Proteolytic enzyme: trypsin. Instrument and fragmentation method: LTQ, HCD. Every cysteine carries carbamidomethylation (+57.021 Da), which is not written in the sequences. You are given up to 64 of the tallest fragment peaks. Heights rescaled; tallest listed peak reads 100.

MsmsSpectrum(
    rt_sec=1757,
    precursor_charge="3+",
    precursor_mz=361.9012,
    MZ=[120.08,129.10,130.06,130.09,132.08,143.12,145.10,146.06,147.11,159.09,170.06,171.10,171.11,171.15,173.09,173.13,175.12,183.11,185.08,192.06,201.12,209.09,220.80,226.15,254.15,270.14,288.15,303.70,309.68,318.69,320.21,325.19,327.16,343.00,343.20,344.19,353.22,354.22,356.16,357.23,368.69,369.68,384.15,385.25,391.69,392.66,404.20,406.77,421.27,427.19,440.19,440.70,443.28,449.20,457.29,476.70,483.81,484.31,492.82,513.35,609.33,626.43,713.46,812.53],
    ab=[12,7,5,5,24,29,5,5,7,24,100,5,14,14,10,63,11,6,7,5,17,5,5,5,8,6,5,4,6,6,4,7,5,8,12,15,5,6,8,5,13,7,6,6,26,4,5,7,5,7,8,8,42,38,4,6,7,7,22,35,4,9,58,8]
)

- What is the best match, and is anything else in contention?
  #1 IGVTSILKPR - fairly confident, 95%

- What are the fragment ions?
  143.12 a2, 171.11 b2, 175.12 y1, 270.14 int. VTS-H2O, 288.15 int. VTS, 353.22 b4-H2O, 357.23 y6^2, 406.77 b8^2, 457.29 y8^2, 513.35 y4, 626.43 y5, 713.46 y6, 812.53 b8

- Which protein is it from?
  5-oxoprolinase 1 (OXP1, Q9FIZ7), residues 639 to 648 (shared; other genes: 4).

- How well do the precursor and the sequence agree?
  With a calculated m/z of 361.9010, the error comes to +0.5 ppm.

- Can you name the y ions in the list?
  y1, y4, y5, y6 and y8.

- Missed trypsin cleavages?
  It has none.